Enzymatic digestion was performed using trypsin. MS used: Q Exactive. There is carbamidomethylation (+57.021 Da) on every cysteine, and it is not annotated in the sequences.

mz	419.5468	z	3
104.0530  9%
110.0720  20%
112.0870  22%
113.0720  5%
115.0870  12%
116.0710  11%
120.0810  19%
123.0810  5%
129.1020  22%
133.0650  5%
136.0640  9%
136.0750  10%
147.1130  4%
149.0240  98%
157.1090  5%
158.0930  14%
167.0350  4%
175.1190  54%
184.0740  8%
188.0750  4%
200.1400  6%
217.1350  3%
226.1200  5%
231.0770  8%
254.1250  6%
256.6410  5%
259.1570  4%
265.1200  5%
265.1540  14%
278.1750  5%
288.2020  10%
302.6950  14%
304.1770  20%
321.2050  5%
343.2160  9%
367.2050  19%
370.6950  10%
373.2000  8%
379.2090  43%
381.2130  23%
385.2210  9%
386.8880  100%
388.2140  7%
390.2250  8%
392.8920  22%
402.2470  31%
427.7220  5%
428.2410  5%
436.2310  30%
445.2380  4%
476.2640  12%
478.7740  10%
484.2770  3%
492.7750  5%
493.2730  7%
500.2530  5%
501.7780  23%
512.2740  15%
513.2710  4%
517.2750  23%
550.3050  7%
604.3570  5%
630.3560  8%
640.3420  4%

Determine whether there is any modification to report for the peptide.
Yes, phosphorylation on S3.

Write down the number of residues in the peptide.
It contains 9 residues.

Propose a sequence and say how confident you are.
* RFS[+79.9663]RLDNLR	0.99

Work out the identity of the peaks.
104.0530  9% ?
110.0720  20% ?
112.0870  22% Imm-R-NH3
113.0720  5% ?
115.0870  12% ?
116.0710  11% ?
120.0810  19% Imm-F
123.0810  5% ?
129.1020  22% ?
133.0650  5% ?
136.0640  9% ?
136.0750  10% ?
147.1130  4% ?
149.0240  98% ?
157.1090  5% y1-H2O
158.0930  14% y1-NH3
167.0350  4% ?
175.1190  54% y1
184.0740  8% ?
188.0750  4% ?
200.1400  6% ?
217.1350  3% ?
226.1200  5% ?
231.0770  8% ?
254.1250  6% ?
256.6410  5% ?
259.1570  4% ?
265.1200  5% ?
265.1540  14% b4-H3PO4^2
278.1750  5% ?
288.2020  10% y2
302.6950  14% ?
304.1770  20% b2
321.2050  5% ?
343.2160  9% ?
367.2050  19% ?
370.6950  10% ?
373.2000  8% b3-H3PO4
379.2090  43% b6-H3PO4^2
381.2130  23% ?
385.2210  9% y3-NH3
386.8880  100% parent-H3PO4^3
388.2140  7% ?
390.2250  8% ?
392.8920  22% ?
402.2470  31% y3
427.7220  5% ?
428.2410  5% y7-H3PO4^2
436.2310  30% b7-H3PO4^2
445.2380  4% ?
476.2640  12% ?
478.7740  10% ?
484.2770  3% ?
492.7750  5% b8-H3PO4^2
493.2730  7% ?
500.2530  5% y4-NH3
501.7780  23% y8-H3PO4^2
512.2740  15% ?
513.2710  4% ?
517.2750  23% y4
550.3050  7% ?
604.3570  5% ?
630.3560  8% y5
640.3420  4% ?